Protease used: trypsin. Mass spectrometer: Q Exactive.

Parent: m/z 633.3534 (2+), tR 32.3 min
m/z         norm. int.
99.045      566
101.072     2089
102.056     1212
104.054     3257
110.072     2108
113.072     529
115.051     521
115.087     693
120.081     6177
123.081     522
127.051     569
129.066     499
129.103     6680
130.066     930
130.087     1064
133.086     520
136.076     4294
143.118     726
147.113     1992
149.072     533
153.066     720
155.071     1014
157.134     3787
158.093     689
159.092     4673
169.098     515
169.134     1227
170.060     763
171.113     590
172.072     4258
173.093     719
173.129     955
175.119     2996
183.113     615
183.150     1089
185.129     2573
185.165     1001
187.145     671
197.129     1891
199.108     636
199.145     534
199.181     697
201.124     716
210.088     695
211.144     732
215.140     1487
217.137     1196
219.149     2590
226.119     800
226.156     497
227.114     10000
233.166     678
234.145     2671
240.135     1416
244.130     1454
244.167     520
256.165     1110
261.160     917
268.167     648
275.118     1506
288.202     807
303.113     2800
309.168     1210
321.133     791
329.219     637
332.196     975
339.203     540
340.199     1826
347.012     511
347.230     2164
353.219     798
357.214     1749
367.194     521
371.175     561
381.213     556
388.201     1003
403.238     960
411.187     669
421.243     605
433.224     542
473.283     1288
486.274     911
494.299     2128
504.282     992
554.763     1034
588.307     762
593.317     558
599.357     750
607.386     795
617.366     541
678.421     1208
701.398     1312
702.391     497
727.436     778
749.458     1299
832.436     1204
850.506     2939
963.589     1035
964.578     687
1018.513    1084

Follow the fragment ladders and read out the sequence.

The precursor's neutral mass is 1264.692 Da, given m/z 633.3534 and charge 2+.

y ions in order from the C-terminus, measured from water plus a proton (19.018):
y1 147.113: +128.095 = K
y2 234.145: +87.032 = S
y3 347.230: +113.085 = L/I
y4 494.299: +147.069 = F
y5 607.386: +113.087 = L/I
y6 678.421: +71.035 = A
y7 749.458: +71.037 = A
y8 850.506: +101.048 = T
y9 963.589: +113.083 = L/I
What is left from the last y ion to MH+: 302.11 = a gap, left open

b series, reading in from the N-terminus, initial value a proton (1.007):
b? 115.051: +114.044 = perhaps N, or G + G
b? 172.072: +57.021 = G
b? 303.113: +131.041 = M

Reading, N- to C-terminus: [114.044]GMLTAALFLSK (unresolved stretches are given as masses). Any L could be I.

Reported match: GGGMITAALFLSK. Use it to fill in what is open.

- GG: calculated 114.043, observed 114.044
Peptide mass: 1264.685 Da (calculated).

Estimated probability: 0.99
Fragment matches:
147.11  y1
234.15  y2
347.23  y3
494.30  y4
607.39  y5
678.42  y6
749.46  y7
850.51  y8
963.59  y9
115.05  b2
172.07  b3
303.11  b4
129.10  y1-H2O
130.09  y1-NH3
329.22  y3-H2O
275.12  a4
226.12  int TAA-H2O
244.13  int TAA
256.17  int AAL
332.20  int ALF
357.21  int ITAA
403.24  int AALF
104.05  immonium M
120.08  immonium F